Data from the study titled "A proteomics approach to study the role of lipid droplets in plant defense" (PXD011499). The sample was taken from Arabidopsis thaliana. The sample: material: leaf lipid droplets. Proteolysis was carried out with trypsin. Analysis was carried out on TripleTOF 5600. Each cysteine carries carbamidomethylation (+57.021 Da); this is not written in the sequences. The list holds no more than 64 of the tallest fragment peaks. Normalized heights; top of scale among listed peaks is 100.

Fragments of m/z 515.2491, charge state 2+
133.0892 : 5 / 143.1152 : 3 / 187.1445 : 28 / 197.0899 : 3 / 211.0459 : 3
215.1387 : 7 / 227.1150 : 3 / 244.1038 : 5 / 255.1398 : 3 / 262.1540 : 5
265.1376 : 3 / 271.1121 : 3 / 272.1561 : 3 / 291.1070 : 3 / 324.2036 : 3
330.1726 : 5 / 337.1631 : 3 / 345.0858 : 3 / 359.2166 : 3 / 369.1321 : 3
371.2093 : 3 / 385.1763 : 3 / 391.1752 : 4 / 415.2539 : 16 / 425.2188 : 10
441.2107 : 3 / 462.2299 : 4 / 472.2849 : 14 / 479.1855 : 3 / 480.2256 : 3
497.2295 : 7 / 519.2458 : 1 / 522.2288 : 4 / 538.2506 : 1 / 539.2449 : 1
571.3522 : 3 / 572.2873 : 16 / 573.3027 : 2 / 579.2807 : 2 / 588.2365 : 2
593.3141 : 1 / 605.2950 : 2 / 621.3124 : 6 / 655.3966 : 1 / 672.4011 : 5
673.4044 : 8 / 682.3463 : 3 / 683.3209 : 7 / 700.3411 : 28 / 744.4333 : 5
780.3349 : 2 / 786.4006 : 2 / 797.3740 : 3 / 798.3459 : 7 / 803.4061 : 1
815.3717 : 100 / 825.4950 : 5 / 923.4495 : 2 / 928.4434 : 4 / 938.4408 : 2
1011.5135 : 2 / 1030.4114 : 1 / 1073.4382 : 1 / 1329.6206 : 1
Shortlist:
1. TLDQFYSR, 99%
Modified residues: none
Formula: C46H68N12O15
Theoretical neutral mass: 1028.4927 Da
Error: -8.8 ppm
Observed mass: 1028.484 Da
Order taken from the database: S7-R8
Peak annotations:
133.0892 : 5 ? / 143.1152 : 3 ? / 187.1445 : 28 a(2) / 197.0899 : 3 ? / 211.0459 : 3 ?
215.1387 : 7 b(2) / 227.1150 : 3 ? / 244.1038 : 5 ? / 255.1398 : 3 ? / 262.1540 : 5 y(2)
265.1376 : 3 ? / 271.1121 : 3 ? / 272.1561 : 3 ? / 291.1070 : 3 ? / 324.2036 : 3 ?
330.1726 : 5 ? / 337.1631 : 3 ? / 345.0858 : 3 ? / 359.2166 : 3 ? / 369.1321 : 3 ?
371.2093 : 3 ? / 385.1763 : 3 ? / 391.1752 : 4 ? / 415.2539 : 16 ? / 425.2188 : 10 y(3)
441.2107 : 3 ? / 462.2299 : 4 ? / 472.2849 : 14 ? / 479.1855 : 3 ? / 480.2256 : 3 ?
497.2295 : 7 ? / 519.2458 : 1 ? / 522.2288 : 4 ? / 538.2506 : 1 ? / 539.2449 : 1 ?
571.3522 : 3 ? / 572.2873 : 16 y(4) / 573.3027 : 2 ? / 579.2807 : 2 ? / 588.2365 : 2 ?
593.3141 : 1 ? / 605.2950 : 2 b(5) / 621.3124 : 6 ? / 655.3966 : 1 ? / 672.4011 : 5 ?
673.4044 : 8 ? / 682.3463 : 3 ? / 683.3209 : 7 y(5)-NH3 / 700.3411 : 28 y(5) / 744.4333 : 5 ?
780.3349 : 2 ? / 786.4006 : 2 ? / 797.3740 : 3 ? / 798.3459 : 7 y(6)-NH3 / 803.4061 : 1 ?
815.3717 : 100 y(6) / 825.4950 : 5 ? / 923.4495 : 2 ? / 928.4434 : 4 y(7) / 938.4408 : 2 ?
1011.5135 : 2 ? / 1030.4114 : 1 ? / 1073.4382 : 1 ? / 1329.6206 : 1 ?